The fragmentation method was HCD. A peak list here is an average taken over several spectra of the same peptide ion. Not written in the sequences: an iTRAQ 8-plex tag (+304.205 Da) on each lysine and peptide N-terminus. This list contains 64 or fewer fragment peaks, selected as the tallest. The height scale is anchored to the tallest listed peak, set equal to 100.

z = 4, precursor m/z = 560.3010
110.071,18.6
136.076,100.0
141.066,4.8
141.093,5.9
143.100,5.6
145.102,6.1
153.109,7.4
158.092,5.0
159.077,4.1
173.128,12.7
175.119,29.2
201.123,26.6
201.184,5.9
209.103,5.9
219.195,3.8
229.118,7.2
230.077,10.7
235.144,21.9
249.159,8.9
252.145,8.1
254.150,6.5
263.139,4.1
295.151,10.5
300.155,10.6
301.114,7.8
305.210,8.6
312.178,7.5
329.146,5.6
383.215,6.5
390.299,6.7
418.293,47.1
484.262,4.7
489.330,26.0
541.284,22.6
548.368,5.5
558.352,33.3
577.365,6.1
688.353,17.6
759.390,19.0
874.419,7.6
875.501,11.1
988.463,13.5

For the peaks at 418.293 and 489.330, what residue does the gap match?
Gap of 71.037 observed, consistent with residue mass 71.037 for alanine (A).

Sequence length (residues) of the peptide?
It contains 18 residues.

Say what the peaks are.
110.071: H immonium | 136.076: Y immonium | 141.066: internal AS-H2O | 158.092: y1-NH3 | 159.077: internal AS | 173.128: internal SL-CO | 175.119: y1 | 201.123: internal SL | 209.103: internal AH | 229.118: internal DL | 230.077: internal ND | 235.144: internal YV-CO | 263.139: internal YV | 295.151: y2-NH3 | 300.155: internal LAD | 301.114: internal NDA | 305.210: cleaved tag | 312.178: y2 | 329.146: internal VND | 383.215: y3 | 390.299: a1 | 418.293: b1 | 484.262: y4 | 489.330: b2 | 541.284: y5 | 548.368: a3 | 558.352: b3-H2O | 688.353: y6 | 759.390: y7 | 874.419: y8 | 988.463: y9

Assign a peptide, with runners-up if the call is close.
LASLADLYVNDAFGTAHR (confident, 99%)

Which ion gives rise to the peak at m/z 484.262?
The signal at m/z 484.262 is annotated y4: the last 4 residues (TAHR), charge 1+.

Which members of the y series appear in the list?
y1, y2, y3, y4, y5, y6, y7, y8 and y9.